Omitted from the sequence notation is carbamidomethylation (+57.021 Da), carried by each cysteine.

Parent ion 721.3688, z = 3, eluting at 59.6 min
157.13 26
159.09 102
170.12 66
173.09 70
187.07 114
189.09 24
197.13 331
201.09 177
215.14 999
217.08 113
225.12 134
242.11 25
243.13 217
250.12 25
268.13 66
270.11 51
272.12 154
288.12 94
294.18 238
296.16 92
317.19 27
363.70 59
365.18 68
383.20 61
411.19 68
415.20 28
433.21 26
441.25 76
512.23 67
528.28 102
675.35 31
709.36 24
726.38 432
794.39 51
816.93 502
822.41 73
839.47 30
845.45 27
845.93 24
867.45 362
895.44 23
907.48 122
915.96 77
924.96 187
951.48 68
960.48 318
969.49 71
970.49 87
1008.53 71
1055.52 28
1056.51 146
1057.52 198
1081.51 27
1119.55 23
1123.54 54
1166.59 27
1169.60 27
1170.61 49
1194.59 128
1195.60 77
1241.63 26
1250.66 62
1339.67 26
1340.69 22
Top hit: EIADTPERPQWLPTSFFK, almost certain
Chemical formula: C101H148N24O29; Theoretical neutral mass: 2161.0844 Da; Error: +0.1 ppm; Protein's organism: Caulobacter vibrioides; Precursor neutral mass: 2161.085 Da; Order not shown by the fragments: E1-I2, P6-R8, P9-W11, P13-T14, F17-K18
Fragment assignments:
immonium W: 159.09
internal AD: 187.07
internal TS: 189.09
a2: 215.14
internal DT: 217.08
b2-H2O: 225.12
b2: 243.13
internal ADT-H2O: 270.11
internal ADT: 288.12
y2: 294.18
b3-H2O: 296.16
y6++: 363.70
b4-H2O: 411.19
internal PTSF: 433.21
y3: 441.25
b5-H2O: 512.23
y4: 528.28
y6: 726.38
internal PERPQW: 794.39
y13++: 816.93
y7: 839.47
y14++: 867.45
y15-H2O++: 915.96
y15++: 924.96
y16-H2O++: 951.48
y16++: 960.48
b10-H2O: 1119.55
y10: 1250.66

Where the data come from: Origin (species): Caulobacter vibrioides. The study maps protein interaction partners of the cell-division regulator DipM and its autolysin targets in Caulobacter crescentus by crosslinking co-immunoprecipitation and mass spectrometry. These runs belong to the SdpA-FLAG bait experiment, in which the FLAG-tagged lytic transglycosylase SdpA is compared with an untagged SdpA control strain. Conditions of this sample: strain: NA1000 derivative; material: cells; extract: anti-FLAG co-immunoprecipitation after formaldehyde crosslinking. The peptides result from digestion with trypsin. Mass spectrometer Q Exactive Plus, fragmentation HCD.